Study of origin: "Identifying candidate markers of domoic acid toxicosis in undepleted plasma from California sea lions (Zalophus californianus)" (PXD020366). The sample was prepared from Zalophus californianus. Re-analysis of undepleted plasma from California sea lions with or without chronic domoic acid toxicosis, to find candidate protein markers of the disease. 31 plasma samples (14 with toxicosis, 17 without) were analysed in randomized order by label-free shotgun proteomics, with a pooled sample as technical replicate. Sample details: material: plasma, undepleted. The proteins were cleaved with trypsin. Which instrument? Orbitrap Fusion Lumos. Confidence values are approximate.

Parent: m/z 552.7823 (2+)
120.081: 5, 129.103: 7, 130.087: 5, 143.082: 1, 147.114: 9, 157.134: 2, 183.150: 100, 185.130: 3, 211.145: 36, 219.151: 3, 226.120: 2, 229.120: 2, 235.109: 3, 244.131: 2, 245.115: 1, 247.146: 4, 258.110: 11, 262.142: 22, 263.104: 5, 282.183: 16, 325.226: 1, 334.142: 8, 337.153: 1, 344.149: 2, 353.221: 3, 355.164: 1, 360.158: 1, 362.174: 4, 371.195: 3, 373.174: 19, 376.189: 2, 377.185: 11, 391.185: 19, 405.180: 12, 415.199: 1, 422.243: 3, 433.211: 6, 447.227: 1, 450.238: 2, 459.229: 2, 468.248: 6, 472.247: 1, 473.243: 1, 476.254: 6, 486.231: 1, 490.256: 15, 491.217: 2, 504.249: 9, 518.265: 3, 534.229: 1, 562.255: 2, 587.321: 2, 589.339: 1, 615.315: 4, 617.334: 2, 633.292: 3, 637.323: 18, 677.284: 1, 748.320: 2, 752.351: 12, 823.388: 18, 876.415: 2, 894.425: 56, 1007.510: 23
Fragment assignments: 147.114 -> y1 +K | 262.142 -> y2 +D | 391.185 -> y3 +E | 490.256 -> y4 +V | 637.323 -> y5 +F | 752.351 -> y6 +D | 823.388 -> y7 +A | 894.425 -> y8 +A | 1007.510 -> y9 +L | 211.145 -> b2 +PL | 282.183 -> b3 +A | 353.221 -> b4 +A | 468.248 -> b5 +D | 615.315 -> b6 +F | 129.103 -> y1-H2O | 130.087 -> y1-NH3 | 244.131 -> y2-H2O | 245.115 -> y2-NH3 | 373.174 -> y3-H2O | 472.247 -> y4-H2O | 876.415 -> y8-H2O | 450.238 -> b5-H2O | 183.150 -> a2 | 325.226 -> a4 | 587.321 -> a6 | 143.082 -> internal-AA | 157.134 -> internal-LA-CO | 185.130 -> internal-LA | 219.151 -> internal-FV-CO | 229.120 -> internal-VE | 235.109 -> internal-DF-CO | 247.146 -> internal-FV | 258.110 -> internal-AAD | 263.104 -> internal-DF | 334.142 -> internal-ADF | 344.149 -> internal-VED | 362.174 -> internal-DFV | 371.195 -> internal-LAAD | 376.189 -> internal-FVE | 405.180 -> internal-AADF | 433.211 -> internal-ADFV | 491.217 -> internal-DFVE | 120.081 -> imm F
Peptide: PLAADFVEDK, 0.99
Calculated mass: 1103.5499 Da | Precursor mass error: +0.1 ppm | Intensity explained: 90% | Cleavages seen: 9 of 9 | Taxon: Zalophus californianus | Measured neutral mass: 1103.550 Da